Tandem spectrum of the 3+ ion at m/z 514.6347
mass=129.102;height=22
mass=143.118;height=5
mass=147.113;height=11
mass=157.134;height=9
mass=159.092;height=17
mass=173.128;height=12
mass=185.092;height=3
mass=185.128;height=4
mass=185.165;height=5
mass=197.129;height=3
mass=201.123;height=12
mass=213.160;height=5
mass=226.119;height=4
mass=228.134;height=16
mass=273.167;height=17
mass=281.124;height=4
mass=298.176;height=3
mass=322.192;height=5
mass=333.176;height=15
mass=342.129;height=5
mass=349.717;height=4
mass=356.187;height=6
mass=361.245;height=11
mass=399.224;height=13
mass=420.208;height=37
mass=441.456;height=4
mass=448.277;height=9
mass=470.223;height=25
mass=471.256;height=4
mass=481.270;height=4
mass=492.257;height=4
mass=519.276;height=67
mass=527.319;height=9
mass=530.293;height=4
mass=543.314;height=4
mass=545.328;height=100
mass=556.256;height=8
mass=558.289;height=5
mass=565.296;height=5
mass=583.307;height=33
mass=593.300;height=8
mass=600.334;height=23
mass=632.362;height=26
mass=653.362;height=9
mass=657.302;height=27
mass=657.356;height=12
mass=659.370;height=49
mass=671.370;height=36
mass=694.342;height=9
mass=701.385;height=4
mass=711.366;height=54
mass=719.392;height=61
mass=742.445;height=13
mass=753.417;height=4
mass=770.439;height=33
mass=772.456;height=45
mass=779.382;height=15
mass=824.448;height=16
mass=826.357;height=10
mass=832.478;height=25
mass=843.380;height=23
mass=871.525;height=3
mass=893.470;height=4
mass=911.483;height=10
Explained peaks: y(1)-H2O (129.102); y(1) (147.113); b(2) (228.134); y(5) 2+ (273.167); int. PSL (298.176); y(3) (361.245); int. PSLT (399.224); y(4) (448.277); b(4) (471.256); y(5)-H2O (527.319); a(5) (530.293); y(5) (545.328); b(5) (558.289); b(6)-H2O (653.362); y(6) (659.370); b(6) (671.370); a(7) (742.445); b(7)-NH3 (753.417); b(7) (770.439); y(7) (772.456); y(8) (871.525)
Suggested sequence: INKDSLVLNPSLTK
How sure: high, 99%
PTMs: none
Elemental formula: C68H120N18O22
Error: -0.1 ppm
Intensity explained: 39%
Bond coverage: 10 of 13

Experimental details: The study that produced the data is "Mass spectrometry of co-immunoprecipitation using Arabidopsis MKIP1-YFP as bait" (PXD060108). This sample is of Arabidopsis thaliana origin. Sample conditions: strain: Col-0; extract: anti-YFP co-immunoprecipitate. Peptides were generated by digestion with trypsin. Acquired on Q Exactive. Fragment m/z values are singly charged equivalents where a charge could be assigned, and as recorded otherwise.